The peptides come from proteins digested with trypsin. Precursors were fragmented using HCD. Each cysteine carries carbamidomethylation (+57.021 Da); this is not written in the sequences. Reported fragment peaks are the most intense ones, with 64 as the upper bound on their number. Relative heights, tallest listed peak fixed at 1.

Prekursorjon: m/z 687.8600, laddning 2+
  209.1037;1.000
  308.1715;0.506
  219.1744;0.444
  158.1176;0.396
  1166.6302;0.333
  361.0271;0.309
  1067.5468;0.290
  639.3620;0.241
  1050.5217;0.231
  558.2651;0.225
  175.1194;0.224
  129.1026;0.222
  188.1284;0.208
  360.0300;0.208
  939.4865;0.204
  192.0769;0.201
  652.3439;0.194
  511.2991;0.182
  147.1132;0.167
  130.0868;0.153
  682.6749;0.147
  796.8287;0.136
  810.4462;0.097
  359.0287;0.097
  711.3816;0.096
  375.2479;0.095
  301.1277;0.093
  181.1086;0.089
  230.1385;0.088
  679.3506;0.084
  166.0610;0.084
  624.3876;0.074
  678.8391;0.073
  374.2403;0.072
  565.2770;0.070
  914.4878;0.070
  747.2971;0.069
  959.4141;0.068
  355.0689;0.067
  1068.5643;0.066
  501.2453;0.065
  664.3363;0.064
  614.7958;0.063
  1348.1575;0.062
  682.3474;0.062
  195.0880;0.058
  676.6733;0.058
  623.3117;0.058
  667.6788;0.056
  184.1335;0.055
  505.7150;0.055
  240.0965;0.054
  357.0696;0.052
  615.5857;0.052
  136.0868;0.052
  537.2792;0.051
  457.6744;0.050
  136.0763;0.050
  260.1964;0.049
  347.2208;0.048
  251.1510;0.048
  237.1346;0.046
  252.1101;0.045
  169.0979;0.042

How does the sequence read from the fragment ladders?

Precursor (2+) at m/z 687.8600: neutral mass 1373.705 Da.

y series (read from the C-terminus; start 19.018, water plus a proton):
y1 147.1132: +128.0954 = K
y2 260.1964: +113.0832 = L/I
y3 374.2403: +114.0439 = N
y4 511.2991: +137.0588 = H
y6 711.3816: +200.0825 = possibly A + E
y7 810.4462: +99.0646 = V
y8 939.4865: +129.0403 = E
y9 1067.5468: +128.0603 = Q
y10 1166.6302: +99.0834 = V
How far from the last y ion to MH+? 208.08 = possibly A + H

b ions: N-terminus first, starting mass one proton (1.007):
b2 209.1037: +208.0964 = possibly A + H
b3 308.1715: +99.0678 = V
b5 565.2770: +257.1055 = possibly A + W, or E + Q
b6 664.3363: +99.0593 = V

Partial sequence: [208.0964]VQEV[200.0825]HNLK. Leu and Ile weigh the same, so both are written L.

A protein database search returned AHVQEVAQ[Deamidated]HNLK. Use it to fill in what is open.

The gap of 208.0964 is AH, calculated 208.096.
The gap of 200.0825 is AQ[Deamidated], calculated 200.080.
The peptide's calculated mass is 1373.705 Da.

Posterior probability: 0.99
Assignments: 147.1132 is y1, 260.1964 is y2, 374.2403 is y3, 511.2991 is y4, 711.3816 is y6, 810.4462 is y7, 939.4865 is y8, 1067.5468 is y9, 1166.6302 is y10, 652.3439 is y11²⁺, 209.1037 is b2, 308.1715 is b3, 565.2770 is b5, 664.3363 is b6, 501.2453 is b9²⁺, 558.2651 is b10²⁺, 129.1026 is y1-H2O, 130.0868 is y1-NH3, 623.3117 is y5-NH3, 1050.5217 is y9-NH3, 181.1086 is a2, 537.2792 is a5, 679.3506 is precursor-NH3²⁺, 237.1346 is int(HV), 252.1101 is int(HN)